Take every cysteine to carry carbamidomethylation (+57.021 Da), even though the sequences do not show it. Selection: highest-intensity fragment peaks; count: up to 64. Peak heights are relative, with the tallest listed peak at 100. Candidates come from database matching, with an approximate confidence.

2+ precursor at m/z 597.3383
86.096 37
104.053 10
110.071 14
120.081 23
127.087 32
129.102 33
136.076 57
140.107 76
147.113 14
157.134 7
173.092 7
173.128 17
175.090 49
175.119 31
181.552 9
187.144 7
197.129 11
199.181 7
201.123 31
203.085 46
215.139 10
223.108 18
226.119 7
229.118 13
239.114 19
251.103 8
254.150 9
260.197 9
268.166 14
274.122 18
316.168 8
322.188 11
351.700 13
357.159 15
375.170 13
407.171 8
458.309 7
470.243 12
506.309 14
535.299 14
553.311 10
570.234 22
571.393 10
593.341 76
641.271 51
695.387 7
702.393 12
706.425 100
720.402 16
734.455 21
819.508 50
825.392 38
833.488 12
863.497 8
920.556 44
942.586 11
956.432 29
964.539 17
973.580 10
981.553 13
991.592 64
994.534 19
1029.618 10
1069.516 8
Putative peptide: AMATLLSK[Propionyl]FR, fairly confident
PTMs: propionylation on K8
Molecular formula: C54H92N14O14S
Precursor error: -1.5 ppm
Matched intensity: 51%
Cleavages seen: 8 of 9
Order taken from the database: A1-M2
Peak assignments: y5 706.425, y4 593.341, y8 991.592, y6 819.508, a2 175.090, b2 203.085, y7 920.556, Imm-L/I 86.096, int LS 201.123, y1 175.119, Imm-F 120.081, b3 274.122, int LS-CO 173.128, b4-H2O 357.159, y3 506.309, b4 375.170, b5-H2O 470.243, y2 322.188, int TL-H2O 197.129, int TL 215.139, y8-H2O 973.580, y9-NH3(2+) 553.311, Imm-M 104.053, int TL-CO 187.144, int AT 173.092

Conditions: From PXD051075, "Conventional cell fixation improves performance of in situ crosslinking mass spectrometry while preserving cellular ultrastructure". Species in the dataset: Escherichia coli and Homo sapiens. Live, formaldehyde-fixed or fixed+permeabilized A549 cells labeled with 1 mM NHS ester for 30 min, Tris-quenched, formaldehyde reversed by boiling, SP3 cleanup, trypsin digest, C18 ZipTip; nanoLC C18 50 cm, Orbitrap Eclipse DDA stepped HCD. Experimental condition: strain: A549; material: cells; treatment: 4% formaldehyde fixation; dose: 1 mM labeling reagent; time: 30 min labeling; medium: Ham's F-12K with 10% FBS. Enzyme used for proteolysis: trypsin. The measurements used Orbitrap Eclipse as the mass spectrometer and HCD for fragmentation.